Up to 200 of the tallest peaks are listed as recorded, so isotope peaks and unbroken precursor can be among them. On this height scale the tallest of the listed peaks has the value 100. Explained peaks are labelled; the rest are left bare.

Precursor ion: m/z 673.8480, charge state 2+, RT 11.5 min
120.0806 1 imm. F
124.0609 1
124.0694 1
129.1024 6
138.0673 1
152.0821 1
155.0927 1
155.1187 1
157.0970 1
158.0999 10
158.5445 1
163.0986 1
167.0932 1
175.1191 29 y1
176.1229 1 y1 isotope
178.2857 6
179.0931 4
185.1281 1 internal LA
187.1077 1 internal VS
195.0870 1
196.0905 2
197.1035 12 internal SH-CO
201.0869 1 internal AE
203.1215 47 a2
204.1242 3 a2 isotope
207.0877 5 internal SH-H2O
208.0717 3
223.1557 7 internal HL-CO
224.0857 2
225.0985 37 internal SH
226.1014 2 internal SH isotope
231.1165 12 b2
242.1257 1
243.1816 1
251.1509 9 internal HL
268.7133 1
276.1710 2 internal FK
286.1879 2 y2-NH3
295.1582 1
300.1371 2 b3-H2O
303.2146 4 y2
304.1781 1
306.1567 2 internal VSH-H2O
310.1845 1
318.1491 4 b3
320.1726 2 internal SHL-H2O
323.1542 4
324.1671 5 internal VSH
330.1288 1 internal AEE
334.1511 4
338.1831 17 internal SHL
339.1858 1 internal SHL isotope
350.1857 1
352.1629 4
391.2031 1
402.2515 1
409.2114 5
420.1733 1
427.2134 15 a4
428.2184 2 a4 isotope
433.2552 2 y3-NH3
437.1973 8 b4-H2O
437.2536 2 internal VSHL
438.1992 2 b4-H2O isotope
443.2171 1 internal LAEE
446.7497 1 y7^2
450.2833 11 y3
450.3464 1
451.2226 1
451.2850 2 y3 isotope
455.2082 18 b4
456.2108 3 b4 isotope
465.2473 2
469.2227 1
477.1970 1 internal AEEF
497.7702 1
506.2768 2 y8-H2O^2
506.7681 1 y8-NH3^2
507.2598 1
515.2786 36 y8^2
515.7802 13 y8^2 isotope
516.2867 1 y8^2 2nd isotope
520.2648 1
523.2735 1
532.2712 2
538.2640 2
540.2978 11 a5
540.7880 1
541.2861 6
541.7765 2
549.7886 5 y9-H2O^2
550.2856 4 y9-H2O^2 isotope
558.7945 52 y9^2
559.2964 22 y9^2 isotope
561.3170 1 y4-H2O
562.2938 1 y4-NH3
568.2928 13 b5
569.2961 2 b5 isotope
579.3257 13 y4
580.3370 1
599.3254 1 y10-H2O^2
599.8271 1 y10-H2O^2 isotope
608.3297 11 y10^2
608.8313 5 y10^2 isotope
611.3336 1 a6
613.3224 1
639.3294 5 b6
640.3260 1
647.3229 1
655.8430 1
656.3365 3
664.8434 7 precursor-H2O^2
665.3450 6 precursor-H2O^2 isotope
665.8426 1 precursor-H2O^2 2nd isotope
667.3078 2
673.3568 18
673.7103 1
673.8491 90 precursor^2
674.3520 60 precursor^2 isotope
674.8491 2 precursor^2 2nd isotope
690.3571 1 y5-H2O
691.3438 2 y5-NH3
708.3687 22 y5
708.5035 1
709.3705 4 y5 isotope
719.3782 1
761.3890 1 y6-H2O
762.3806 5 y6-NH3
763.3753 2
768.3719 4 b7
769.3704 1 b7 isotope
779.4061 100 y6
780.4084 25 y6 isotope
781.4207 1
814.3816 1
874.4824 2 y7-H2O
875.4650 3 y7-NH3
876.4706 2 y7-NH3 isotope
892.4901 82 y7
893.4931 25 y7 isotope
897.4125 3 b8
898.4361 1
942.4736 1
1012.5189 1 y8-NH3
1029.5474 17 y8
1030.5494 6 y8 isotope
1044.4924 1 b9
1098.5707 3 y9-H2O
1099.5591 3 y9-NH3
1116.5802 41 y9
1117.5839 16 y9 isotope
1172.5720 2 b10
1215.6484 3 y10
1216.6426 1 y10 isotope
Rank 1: MVSHLAEEFKR 99%
PTMs: none; Chemical formula: C59H95N17O17S; Calculated mass: 1345.6813 Da; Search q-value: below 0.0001; Precursor neutral mass: 1345.681 Da; Stretches of unproven order: none

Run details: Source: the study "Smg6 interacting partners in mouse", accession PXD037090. Source organism: Mus musculus. Sample details: material: chromatoid body from testis; genotype: control (Smg6 floxed, Ngn3-Cre negative); extract: DDX4 immunoprecipitation (chromatoid body isolation). Proteins were cut into peptides with trypsin. Instrument: LTQ Orbitrap Elite, HCD.